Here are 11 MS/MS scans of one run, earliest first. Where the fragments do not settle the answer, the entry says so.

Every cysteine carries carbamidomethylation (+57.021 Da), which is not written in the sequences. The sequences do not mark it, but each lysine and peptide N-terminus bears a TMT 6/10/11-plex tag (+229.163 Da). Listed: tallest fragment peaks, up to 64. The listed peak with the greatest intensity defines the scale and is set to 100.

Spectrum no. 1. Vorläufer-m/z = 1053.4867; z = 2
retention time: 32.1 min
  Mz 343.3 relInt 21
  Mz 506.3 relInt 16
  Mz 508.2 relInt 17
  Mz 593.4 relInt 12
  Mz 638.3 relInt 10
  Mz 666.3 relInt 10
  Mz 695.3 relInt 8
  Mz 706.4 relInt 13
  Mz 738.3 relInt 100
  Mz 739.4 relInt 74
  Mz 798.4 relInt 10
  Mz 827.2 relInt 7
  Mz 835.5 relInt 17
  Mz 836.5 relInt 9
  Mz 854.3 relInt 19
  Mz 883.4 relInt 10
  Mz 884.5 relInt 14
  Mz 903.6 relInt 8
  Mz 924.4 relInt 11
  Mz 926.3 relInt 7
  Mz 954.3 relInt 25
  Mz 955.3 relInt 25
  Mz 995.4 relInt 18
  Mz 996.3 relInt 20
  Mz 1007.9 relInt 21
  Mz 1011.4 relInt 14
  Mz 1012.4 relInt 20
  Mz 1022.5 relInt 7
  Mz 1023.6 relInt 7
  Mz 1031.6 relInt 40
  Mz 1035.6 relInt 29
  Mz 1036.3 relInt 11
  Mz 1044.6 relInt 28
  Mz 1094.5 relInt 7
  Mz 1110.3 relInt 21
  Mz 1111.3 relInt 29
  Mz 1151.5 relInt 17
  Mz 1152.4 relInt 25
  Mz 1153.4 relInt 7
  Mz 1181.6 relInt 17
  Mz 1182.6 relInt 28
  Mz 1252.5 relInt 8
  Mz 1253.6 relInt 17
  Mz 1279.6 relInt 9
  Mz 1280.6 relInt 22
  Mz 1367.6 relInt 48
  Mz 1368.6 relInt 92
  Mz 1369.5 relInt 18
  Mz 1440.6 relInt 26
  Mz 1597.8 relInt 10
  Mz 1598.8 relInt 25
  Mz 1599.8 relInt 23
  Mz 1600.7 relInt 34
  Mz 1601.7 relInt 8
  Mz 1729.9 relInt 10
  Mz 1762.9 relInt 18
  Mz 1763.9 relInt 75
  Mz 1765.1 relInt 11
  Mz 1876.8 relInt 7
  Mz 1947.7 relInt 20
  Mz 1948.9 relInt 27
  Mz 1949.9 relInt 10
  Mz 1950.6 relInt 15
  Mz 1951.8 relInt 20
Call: IYCCGAGVAADTEMTTR isolated at M+1
ID confidence: near certain, 99%
Peaks accounted for:
ion	m/z
y4	508.2
y6	738.3
y8	924.4
y9	995.4
y10	1094.5
y11	1151.5
y13	1279.6
y16	1762.9
b1	343.3
b2	506.3
b3	666.3
b5	883.4
b6	954.3
b7	1011.4
b8	1110.3
b9	1181.6
b10	1252.5
b11	1367.6
b13	1597.8
a3	638.3
a4	798.4
a6	926.3

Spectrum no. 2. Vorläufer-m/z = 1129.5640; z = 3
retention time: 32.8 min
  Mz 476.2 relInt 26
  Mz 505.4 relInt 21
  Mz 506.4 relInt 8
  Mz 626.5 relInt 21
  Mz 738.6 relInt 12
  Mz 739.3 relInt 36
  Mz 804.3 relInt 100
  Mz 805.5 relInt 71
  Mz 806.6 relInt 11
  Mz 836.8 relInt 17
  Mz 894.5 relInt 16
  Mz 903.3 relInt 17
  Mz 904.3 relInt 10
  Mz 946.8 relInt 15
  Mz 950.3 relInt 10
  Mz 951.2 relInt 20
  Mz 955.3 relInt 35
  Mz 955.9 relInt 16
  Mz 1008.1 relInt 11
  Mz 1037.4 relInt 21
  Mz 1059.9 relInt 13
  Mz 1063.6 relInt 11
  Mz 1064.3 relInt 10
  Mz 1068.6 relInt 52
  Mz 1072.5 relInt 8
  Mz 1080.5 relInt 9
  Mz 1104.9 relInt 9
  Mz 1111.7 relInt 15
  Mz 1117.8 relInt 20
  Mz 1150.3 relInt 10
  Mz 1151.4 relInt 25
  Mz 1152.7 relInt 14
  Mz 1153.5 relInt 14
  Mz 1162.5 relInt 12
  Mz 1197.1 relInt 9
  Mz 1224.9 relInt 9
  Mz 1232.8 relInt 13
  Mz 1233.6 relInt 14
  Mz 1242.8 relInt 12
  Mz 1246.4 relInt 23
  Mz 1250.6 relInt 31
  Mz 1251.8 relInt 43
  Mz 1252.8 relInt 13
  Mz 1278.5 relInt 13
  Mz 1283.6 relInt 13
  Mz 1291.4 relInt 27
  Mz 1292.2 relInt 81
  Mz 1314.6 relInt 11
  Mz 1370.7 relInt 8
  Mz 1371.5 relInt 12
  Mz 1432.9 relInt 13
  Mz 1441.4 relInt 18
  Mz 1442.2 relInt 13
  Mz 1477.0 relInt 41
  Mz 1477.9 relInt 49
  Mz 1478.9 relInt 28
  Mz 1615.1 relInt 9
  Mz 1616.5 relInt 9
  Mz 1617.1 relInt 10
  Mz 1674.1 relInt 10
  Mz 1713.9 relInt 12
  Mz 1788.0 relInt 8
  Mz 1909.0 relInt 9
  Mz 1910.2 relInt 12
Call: KFTDEGNPEPVN[+0.9840]NNGYSCVPSDEK isolated at M+1
ID confidence: toss-up, 40%
Close rivals: KFTDEGNPEPVNNNGYSCVPSDEK isolated at M+2 - long shot, 20%; KFTDEGNPEPVNNN[+0.9840]GYSCVPSDEK isolated at M+1 - long shot, 10%; KFTDEGN[+0.9840]PEPVNNNGYSCVPSDEK isolated at M+1 - long shot, 10%
A deamidated peptide is hard to tell from a heavier isotope of the unmodified one.
Peaks accounted for, taking the likeliest candidate:
ion	m/z
y2	505.4
y5	804.3
y6	903.3
y7	1063.6
y8	1150.3
y10	1370.7
y15^2+	955.3
y17^2+	1068.6
b7	1250.6
b9	1477.0
b9^2+	739.3
b11^2+	836.8
b12	1788.0
b12^2+	894.5
b15^2+	1037.4
b17^2+	1162.5
b22^2+	1441.4
y2 13C	506.4
y6 13C	904.3

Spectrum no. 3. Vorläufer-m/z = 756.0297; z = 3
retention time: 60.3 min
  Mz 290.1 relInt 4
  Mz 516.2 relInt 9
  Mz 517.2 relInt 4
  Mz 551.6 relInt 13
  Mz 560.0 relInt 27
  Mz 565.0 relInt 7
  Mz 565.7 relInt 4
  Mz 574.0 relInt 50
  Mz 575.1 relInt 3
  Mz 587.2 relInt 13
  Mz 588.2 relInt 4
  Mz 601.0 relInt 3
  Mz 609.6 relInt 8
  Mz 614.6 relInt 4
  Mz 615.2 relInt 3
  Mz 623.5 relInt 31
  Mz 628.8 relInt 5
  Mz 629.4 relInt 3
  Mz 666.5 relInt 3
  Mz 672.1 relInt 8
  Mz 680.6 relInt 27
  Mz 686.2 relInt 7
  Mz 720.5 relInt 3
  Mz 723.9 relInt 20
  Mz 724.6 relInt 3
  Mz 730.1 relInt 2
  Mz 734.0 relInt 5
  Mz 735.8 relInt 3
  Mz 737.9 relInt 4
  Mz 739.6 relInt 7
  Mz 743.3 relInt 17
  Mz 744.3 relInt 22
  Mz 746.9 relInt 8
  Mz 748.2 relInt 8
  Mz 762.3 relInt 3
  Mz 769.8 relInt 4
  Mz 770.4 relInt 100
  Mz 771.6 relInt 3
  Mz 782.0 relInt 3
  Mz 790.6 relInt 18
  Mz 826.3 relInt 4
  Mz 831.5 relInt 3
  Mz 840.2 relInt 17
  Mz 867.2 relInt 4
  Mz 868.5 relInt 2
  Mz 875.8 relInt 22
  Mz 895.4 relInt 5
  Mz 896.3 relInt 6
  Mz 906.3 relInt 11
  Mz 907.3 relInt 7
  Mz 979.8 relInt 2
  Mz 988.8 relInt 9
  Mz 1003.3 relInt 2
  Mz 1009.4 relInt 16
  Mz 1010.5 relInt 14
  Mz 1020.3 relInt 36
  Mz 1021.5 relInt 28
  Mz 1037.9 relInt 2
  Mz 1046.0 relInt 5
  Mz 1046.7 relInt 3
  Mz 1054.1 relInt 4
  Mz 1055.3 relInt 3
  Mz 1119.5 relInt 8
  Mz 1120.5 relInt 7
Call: MNSWFNHVNYGVAPEDR isolated at M+1
ID confidence: near certain, 99%
Peaks accounted for:
ion	m/z
y2	290.1
y4	516.2
y5	587.2
y7	743.3
y8	906.3
y9	1020.3
y10	1119.5
y10^2+	560.0
y11^2+	628.8
b4	748.2
b5	895.4
b6	1009.4
b7^2+	574.0
b8^2+	623.5
b9^2+	680.6
b11^2+	790.6
b12^2+	840.2
b13^2+	875.8
b15^2+	988.8
b16^2+	1046.0
y4 13C	517.2
y5 13C	588.2
y8 13C	907.3
y9 13C	1021.5

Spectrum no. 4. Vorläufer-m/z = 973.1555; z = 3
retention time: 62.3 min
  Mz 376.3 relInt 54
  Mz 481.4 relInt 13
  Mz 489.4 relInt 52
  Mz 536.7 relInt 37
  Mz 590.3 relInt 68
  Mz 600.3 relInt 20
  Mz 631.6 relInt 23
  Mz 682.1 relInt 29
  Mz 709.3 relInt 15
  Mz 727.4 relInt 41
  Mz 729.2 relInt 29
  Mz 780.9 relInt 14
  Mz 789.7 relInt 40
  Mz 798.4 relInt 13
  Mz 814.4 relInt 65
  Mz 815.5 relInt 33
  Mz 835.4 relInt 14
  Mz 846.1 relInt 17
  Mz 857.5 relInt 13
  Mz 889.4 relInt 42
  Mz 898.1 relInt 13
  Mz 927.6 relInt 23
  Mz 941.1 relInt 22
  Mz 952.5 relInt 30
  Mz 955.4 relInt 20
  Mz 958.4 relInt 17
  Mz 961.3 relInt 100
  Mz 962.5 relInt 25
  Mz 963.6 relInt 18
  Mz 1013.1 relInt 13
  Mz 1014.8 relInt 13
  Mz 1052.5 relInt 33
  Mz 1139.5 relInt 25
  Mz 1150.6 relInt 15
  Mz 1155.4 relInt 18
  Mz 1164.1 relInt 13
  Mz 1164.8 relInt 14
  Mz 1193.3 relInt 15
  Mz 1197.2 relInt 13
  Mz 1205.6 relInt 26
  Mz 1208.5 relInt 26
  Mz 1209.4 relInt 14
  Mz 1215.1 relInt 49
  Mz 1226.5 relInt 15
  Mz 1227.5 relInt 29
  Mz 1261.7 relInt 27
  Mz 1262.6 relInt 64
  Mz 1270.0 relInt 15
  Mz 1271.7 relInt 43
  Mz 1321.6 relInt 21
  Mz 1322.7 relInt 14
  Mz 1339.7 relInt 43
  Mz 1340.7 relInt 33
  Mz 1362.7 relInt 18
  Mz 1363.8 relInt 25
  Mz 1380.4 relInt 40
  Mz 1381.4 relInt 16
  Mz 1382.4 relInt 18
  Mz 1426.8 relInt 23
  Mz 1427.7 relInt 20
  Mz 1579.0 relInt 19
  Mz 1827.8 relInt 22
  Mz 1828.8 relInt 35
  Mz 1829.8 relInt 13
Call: IQEECYSSLSQTGDQFSHTIK isolated at M+1
ID confidence: very likely, 90%
Close rivals: IQEECYSSLSQTGDQ[+0.9840]FSHTIK - long shot, 5%
A deamidated peptide is hard to tell from a heavier isotope of the unmodified one.
Peaks accounted for, taking the likeliest candidate:
ion	m/z
y1	376.3
y2	489.4
y3	590.3
y4	727.4
y5	814.4
y6^2+	481.4
y9	1261.7
y9^2+	631.6
y10	1362.7
y10^2+	682.1
y12^2+	789.7
y13^2+	846.1
y16^2+	1014.8
b3	600.3
b4	729.2
b6	1052.5
b7	1139.5
b8	1226.5
b9	1339.7
b10	1426.8
b14	1827.8
b18^2+	1164.1
y4-18	709.3
b8-18	1208.5
b9-18	1321.6
b19-18^2+	1205.6
b5 or y14^2+	889.4
y5 13C	815.5
b8-18 13C	1209.4
b9-18 13C	1322.7
b9 13C	1340.7
b10 13C	1427.7

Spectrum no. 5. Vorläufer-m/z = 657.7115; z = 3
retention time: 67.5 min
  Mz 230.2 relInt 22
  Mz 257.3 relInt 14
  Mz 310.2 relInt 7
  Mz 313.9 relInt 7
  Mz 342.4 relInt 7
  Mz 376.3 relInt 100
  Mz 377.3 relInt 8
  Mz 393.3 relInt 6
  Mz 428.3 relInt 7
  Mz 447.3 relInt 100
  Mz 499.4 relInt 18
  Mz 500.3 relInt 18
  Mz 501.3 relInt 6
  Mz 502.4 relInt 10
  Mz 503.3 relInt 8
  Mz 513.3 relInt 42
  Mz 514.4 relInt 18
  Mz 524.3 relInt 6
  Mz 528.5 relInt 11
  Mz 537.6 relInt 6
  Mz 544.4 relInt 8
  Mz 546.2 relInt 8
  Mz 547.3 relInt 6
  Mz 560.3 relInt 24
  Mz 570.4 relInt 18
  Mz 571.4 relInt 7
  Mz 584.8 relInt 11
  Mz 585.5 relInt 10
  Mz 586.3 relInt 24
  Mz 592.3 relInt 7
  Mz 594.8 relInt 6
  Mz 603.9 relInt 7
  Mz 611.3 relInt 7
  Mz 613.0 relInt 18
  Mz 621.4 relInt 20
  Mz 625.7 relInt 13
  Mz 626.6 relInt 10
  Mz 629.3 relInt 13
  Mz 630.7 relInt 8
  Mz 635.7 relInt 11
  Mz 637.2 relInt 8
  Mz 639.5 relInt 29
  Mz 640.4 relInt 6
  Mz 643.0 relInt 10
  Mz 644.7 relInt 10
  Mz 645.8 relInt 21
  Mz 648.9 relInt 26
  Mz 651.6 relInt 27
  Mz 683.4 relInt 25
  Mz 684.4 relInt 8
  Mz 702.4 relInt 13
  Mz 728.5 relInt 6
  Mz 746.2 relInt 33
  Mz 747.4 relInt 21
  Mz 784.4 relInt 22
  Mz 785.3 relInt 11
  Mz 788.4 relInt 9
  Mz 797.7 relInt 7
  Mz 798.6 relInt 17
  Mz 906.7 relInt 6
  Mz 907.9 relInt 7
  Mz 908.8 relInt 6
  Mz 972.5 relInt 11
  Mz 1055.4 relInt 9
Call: AGGMLSPETLTGIHK isolated at M+1
ID confidence: near certain, 99%
Peaks accounted for:
ion	m/z
y1	376.3
y2	513.3
y2^2+	257.3
y3^2+	313.9
y4	683.4
y4^2+	342.4
y5	784.4
y7^2+	500.3
y9^2+	613.0
b4	546.2
b6	746.2
b8	972.5
y9-18^2+	603.9
b10-18^2+	584.8
parent-18^3+	651.6
y1 13C	377.3
y2 13C	514.4
y4 13C	684.4
b6 13C	747.4
y5 13C	785.3

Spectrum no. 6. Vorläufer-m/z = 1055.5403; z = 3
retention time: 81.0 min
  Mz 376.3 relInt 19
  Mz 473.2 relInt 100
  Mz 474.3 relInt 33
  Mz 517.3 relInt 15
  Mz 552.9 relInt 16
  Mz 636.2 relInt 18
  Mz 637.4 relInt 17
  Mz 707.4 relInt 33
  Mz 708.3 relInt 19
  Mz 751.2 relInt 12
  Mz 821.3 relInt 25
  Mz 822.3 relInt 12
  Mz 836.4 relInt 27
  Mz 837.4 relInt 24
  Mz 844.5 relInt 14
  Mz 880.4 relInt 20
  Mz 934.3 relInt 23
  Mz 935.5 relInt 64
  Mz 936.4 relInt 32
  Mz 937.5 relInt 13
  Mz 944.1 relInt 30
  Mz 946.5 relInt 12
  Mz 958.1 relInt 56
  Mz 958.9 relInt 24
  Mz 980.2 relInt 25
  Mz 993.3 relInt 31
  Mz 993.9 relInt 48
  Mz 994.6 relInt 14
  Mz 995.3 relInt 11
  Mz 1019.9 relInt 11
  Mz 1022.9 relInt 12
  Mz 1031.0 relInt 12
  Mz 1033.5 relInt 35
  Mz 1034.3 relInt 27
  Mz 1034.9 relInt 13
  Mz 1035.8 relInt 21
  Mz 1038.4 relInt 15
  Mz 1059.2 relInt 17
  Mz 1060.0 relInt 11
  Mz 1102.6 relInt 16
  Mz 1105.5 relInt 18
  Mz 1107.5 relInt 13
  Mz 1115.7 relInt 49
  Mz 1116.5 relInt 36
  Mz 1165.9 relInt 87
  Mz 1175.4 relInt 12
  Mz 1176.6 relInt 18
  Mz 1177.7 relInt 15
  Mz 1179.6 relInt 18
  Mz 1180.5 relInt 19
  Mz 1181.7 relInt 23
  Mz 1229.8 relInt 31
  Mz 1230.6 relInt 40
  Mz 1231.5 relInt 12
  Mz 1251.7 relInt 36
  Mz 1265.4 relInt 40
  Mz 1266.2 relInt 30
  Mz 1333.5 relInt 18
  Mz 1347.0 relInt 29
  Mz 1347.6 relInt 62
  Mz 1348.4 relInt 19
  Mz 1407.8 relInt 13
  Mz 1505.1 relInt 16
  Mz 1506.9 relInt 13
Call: DGGQYALVAACAAGGQ[+0.9840]GHAMIVEAYPK
ID confidence: likely, 75%
Close rivals: DGGQ[+0.9840]YALVAACAAGGQGHAMIVEAYPK - long shot, 10%
The doubt is over which residue is modified.
Peaks accounted for, taking the likeliest candidate:
ion	m/z
y1	376.3
y2	473.2
y3	636.2
y4	707.4
y5	836.4
y6	935.5
y8	1179.6
y14^2+	844.5
y18^2+	1031.0
b6	821.3
b7	934.3
b8	1033.5
b9^2+	552.9
b10	1175.4
b18^2+	958.1
b19^2+	993.9
b20^2+	1059.2
b21^2+	1115.7
b23^2+	1229.8
b24^2+	1265.4
b25^2+	1347.0
b17-18^2+ or y15^2+	880.4
y2 13C	474.3
y4 13C	708.3
b6 13C	822.3
y6 13C	936.4
b8 13C	1034.3

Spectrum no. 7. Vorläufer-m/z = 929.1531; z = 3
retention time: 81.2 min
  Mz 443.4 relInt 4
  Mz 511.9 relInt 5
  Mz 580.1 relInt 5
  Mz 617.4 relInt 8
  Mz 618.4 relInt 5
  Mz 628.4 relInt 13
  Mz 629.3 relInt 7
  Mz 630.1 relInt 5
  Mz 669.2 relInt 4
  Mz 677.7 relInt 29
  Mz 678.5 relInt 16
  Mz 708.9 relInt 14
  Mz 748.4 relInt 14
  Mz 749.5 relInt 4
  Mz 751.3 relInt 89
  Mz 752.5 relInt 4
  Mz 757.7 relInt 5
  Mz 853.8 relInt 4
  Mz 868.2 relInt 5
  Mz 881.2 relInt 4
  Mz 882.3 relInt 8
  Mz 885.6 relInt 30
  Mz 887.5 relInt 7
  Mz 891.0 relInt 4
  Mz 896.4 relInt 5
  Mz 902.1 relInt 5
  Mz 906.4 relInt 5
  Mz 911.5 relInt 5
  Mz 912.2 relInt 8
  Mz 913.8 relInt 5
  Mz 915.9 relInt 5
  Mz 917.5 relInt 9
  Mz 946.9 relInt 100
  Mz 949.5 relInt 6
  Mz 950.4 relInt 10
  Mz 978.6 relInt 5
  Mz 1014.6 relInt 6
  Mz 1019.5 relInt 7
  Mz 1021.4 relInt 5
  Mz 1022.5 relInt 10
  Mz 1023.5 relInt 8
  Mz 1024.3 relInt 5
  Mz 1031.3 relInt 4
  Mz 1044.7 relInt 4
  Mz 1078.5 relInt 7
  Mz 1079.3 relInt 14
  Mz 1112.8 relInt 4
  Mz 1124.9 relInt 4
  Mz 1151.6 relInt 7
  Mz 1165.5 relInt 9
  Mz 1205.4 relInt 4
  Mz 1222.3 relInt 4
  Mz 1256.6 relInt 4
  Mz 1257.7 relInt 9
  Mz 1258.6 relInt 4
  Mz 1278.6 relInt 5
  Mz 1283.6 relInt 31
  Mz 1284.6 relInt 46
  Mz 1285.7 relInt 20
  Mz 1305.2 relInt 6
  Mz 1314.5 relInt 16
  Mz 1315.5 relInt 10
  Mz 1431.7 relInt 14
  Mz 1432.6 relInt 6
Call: LLGDEYTFDFPPHHHMIQK isolated at M+2
ID confidence: near certain, 99%
Peaks accounted for:
ion	m/z
y3	617.4
y4	748.4
y5	885.6
y5^2+	443.4
y6	1022.5
y8	1256.6
y9^2+	677.7
y10^2+	751.3
y12^2+	882.3
y15^2+	1078.5
b4	628.4
b7	1021.4
b9	1283.6
b14^2+	950.4
b4 13C	629.3
y4 13C	749.5
y6 13C	1023.5

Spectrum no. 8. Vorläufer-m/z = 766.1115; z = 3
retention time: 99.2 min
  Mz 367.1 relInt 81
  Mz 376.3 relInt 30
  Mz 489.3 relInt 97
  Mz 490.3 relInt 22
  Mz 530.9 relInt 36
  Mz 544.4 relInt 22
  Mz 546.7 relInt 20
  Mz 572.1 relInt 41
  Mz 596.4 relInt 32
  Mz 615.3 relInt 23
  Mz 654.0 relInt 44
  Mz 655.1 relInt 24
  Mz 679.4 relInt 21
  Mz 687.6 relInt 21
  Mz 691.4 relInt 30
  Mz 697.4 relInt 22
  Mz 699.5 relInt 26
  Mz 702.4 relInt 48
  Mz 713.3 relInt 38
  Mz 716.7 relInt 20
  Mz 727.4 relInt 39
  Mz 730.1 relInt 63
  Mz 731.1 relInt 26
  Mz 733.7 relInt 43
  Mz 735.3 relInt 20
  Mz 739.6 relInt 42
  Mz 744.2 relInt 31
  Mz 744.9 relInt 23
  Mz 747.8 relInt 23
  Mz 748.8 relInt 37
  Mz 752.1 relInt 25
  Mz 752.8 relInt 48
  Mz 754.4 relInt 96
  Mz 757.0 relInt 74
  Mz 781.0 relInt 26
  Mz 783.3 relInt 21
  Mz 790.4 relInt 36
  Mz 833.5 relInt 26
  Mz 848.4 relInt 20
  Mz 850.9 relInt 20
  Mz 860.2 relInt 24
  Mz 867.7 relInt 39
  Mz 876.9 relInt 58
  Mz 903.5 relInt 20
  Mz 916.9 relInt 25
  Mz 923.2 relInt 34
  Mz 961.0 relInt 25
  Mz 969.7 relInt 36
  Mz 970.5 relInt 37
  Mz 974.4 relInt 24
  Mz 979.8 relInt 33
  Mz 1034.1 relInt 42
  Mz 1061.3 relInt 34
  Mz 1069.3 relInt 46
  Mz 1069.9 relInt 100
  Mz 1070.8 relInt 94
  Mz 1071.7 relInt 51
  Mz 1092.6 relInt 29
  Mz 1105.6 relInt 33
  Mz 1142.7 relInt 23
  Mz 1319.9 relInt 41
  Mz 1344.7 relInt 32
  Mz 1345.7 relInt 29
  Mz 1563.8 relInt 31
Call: QSVFVLAMVDEDKK
ID confidence: near certain, 99%
Peaks accounted for:
ion	m/z
y1	376.3
y2	733.7
y3	848.4
y5	1092.6
y6^2+	596.4
y8^2+	697.4
y9^2+	754.4
y11^2+	876.9
y13^2+	970.5
b3	544.4
b4	691.4
b5	790.4
b6	903.5
b8	1105.6
b10	1319.9
b12	1563.8
b13^2+	961.0

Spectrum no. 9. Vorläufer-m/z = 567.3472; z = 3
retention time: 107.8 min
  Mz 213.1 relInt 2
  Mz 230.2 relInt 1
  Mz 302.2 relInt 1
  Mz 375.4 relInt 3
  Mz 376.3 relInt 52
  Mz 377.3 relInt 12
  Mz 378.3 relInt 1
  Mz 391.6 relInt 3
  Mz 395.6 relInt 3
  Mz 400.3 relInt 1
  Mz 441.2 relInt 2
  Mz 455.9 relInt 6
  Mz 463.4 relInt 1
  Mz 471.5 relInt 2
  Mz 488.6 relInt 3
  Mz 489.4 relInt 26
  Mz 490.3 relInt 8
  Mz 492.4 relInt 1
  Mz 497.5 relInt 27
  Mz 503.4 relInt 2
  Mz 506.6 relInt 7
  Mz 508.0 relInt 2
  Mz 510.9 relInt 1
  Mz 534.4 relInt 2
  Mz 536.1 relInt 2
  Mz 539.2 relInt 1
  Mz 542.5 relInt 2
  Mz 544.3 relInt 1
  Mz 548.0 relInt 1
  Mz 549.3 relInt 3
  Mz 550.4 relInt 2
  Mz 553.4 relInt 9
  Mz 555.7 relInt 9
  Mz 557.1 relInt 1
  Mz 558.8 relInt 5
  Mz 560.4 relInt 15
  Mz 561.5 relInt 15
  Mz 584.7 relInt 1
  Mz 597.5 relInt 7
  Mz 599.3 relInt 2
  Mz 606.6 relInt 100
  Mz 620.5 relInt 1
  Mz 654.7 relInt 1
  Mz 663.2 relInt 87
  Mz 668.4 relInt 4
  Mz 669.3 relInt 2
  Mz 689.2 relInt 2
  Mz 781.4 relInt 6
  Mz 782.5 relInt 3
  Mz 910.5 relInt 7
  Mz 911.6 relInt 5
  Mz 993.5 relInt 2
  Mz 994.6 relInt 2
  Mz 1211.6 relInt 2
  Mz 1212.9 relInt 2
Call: PLIDIETEALK
ID confidence: near certain, 99%
Peaks accounted for:
ion	m/z
y1	376.3
y2	489.4
y3	560.4
y5^2+	395.6
b3	553.4
b4	668.4
b5	781.4
b6	910.5
b6^2+	455.9
b7^2+	506.6
b9^2+	606.6
b10^2+	663.2
y3-18	542.5
b7-18^2+	497.5
b9-18^2+	597.5
parent-18^3+	561.5
y1 13C	377.3
y2 13C	490.3
b4 13C	669.3
b5 13C	782.5
b6 13C	911.6

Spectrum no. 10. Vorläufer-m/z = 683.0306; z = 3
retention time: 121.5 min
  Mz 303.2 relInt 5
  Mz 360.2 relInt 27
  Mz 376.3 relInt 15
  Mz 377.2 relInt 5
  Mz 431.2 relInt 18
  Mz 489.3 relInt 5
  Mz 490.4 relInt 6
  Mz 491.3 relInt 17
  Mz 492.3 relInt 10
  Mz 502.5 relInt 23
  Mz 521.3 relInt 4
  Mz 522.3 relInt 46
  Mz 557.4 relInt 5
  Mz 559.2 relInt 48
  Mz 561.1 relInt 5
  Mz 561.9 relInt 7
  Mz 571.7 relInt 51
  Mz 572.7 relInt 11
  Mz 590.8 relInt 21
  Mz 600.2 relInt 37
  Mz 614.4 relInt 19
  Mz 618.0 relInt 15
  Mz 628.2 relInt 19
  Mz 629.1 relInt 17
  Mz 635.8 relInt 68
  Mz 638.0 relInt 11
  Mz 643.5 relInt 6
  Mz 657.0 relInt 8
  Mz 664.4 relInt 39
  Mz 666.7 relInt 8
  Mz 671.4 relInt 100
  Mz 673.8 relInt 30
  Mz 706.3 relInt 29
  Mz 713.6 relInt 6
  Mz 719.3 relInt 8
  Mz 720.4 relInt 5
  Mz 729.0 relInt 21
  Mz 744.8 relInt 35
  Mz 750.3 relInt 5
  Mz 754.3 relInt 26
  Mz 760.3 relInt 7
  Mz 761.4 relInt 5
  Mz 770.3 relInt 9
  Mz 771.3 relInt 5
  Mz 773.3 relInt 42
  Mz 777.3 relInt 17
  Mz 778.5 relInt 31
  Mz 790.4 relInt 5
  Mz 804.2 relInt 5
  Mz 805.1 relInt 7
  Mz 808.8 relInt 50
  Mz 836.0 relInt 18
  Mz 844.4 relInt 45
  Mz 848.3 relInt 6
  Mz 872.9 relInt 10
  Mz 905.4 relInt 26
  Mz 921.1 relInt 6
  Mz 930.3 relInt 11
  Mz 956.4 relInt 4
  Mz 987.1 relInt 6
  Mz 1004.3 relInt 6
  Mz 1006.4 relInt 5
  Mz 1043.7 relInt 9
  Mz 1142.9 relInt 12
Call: EN[+0.9840]TLNQLVGAAFGAAGQR
ID confidence: toss-up, 40%
Close rivals: ENTLN[+0.9840]QLVGAAFGAAGQR - toss-up, 40%; ENTLNQ[+0.9840]LVGAAFGAAGQR - long shot, 15%
The doubt is over which residue is modified.
Peaks accounted for, taking the likeliest candidate:
ion	m/z
y2	303.2
y3	360.2
y4	431.2
y7	706.3
y8	777.3
y9	848.3
y10	905.4
b6	930.3
b7	1043.7
b7^2+	522.3
b8^2+	571.7
b9^2+	600.2
b10^2+	635.8
b11^2+	671.4
b12^2+	744.8
b13^2+	773.3
b14^2+	808.8
b15^2+	844.4
b16^2+	872.9
y8-17	760.3
y6 or y12^2+	559.2

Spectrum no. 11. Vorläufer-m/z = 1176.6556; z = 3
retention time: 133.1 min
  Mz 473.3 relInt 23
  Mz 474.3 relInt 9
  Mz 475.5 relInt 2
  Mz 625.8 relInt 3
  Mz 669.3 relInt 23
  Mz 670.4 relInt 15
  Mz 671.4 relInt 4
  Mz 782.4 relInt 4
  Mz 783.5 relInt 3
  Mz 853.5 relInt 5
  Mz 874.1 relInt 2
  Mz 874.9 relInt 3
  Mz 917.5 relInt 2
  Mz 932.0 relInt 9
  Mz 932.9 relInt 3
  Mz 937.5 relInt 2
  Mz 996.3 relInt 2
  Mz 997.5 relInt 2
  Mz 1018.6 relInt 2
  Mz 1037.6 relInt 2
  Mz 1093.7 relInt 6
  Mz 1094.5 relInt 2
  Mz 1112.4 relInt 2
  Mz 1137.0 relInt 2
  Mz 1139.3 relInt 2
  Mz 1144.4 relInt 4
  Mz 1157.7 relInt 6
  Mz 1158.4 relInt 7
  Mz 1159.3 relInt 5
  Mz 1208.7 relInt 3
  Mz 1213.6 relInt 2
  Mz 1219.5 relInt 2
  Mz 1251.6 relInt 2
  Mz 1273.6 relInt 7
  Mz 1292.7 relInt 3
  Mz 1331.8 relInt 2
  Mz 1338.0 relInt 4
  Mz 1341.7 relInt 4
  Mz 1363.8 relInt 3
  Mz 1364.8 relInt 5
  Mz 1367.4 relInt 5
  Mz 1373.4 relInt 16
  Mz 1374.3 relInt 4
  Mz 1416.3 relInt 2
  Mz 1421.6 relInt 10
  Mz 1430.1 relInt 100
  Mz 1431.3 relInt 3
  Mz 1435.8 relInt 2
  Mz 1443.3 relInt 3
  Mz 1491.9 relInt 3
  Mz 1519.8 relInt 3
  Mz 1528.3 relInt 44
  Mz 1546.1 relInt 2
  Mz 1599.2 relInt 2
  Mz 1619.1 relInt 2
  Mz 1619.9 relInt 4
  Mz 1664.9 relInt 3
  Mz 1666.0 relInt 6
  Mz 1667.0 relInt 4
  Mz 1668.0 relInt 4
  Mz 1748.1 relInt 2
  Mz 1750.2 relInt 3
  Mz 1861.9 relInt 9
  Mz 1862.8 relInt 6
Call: HGLAN[+0.9840]LTAELLQQGANPNLQTEEALPVPK isolated at M+2
ID confidence: likely, 75%
Peaks accounted for:
ion	m/z
y2	473.3
y4	669.3
y5	782.4
y6	853.5
y13	1664.9
b7	937.5
b10^2+	625.8
b11	1363.8
b12	1491.9
b13	1619.9
b16	1861.9
b16^2+	932.0
b20^2+	1157.7
y11-18	1435.8
y2 13C	474.3
b16 13C	1862.8

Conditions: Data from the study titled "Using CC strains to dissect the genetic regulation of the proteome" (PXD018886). Sample species: Mus musculus. Experimental condition: material: liver; strain: Collaborative Cross inbred strains (mixed); mixed: 10 Collaborative Cross mice of both sexes plus pooled reference channel. enzyme=trypsin. Acquisition: CID on Orbitrap Fusion Lumos. Fragment tolerance: 0.5 m/z.